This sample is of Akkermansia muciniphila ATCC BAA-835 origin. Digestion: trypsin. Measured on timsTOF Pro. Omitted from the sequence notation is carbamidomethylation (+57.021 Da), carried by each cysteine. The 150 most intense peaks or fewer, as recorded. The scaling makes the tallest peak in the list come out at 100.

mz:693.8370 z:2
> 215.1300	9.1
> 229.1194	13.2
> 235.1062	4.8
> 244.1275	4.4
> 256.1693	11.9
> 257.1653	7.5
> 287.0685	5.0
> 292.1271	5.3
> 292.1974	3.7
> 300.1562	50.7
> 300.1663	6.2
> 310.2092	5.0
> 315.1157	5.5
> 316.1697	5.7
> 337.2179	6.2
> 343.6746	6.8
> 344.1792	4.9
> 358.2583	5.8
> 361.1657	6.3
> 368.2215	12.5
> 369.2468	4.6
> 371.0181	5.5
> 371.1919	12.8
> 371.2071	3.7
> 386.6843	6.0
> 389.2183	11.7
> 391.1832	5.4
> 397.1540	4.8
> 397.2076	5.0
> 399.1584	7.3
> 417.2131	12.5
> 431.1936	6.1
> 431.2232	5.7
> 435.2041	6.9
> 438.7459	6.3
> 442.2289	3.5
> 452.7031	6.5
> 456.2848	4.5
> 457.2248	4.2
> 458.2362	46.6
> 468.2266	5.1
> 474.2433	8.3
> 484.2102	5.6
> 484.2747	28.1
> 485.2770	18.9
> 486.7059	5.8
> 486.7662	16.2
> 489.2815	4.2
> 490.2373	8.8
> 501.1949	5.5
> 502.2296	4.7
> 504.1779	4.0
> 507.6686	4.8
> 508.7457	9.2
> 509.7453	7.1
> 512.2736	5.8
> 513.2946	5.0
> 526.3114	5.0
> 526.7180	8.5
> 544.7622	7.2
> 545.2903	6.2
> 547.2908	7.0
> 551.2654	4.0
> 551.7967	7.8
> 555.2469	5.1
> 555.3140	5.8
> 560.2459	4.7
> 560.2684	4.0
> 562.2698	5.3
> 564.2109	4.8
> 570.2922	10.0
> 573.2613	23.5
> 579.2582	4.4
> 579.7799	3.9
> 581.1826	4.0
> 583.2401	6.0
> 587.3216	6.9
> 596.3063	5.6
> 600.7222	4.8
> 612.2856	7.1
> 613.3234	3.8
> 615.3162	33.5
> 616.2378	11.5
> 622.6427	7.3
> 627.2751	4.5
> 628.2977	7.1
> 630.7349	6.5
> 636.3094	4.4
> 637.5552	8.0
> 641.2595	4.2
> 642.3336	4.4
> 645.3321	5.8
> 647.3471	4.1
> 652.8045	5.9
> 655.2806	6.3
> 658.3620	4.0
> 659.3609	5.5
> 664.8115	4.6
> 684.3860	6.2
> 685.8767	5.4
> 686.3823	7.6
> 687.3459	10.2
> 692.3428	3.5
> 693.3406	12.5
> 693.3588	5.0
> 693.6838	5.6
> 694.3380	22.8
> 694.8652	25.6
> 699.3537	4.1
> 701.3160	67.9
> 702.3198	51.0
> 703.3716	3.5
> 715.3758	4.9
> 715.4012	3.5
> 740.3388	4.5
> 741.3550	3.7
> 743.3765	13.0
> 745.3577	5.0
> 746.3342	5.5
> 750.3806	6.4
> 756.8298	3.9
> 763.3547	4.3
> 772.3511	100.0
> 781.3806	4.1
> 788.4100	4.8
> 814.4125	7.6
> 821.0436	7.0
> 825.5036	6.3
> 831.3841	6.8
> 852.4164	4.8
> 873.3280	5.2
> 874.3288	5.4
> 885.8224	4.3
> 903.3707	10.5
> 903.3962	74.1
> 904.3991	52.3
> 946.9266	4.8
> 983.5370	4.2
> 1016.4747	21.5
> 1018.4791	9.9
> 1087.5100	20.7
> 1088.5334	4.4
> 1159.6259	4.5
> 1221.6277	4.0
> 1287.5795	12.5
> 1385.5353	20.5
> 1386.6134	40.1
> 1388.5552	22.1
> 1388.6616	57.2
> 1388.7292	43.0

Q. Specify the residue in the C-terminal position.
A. R, arginine.

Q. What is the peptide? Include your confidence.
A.
  DLAALMAGADPDAR 0.99

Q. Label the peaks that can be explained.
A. 229.1194 [b2], 300.1562 [b3], 316.1697 [internal-ALM], 369.2468 [internal-LAAL], 371.1919 [b4], 386.6843 [y8++], 458.2362 [y4], 484.2747 [b5], 485.2770 [b5 M+1], 508.7457 [y10++], 555.2469 [y5-H2O], 573.2613 [y5], 579.7799 [y12++], 587.3216 [a6], 615.3162 [b6], 627.2751 [y6-NH3], 701.3160 [y7], 702.3198 [y7 M+1], 715.3758 [a8], 743.3765 [b8], 772.3511 [y8], 814.4125 [b9], 903.3962 [y9], 904.3991 [y9 M+1], 1016.4747 [y10], 1087.5100 [y11]

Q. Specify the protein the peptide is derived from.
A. Transcriptional regulator, MarR family (Amuc_1701, B2UM75), residues 115 to 128.

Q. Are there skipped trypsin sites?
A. Zero missed sites.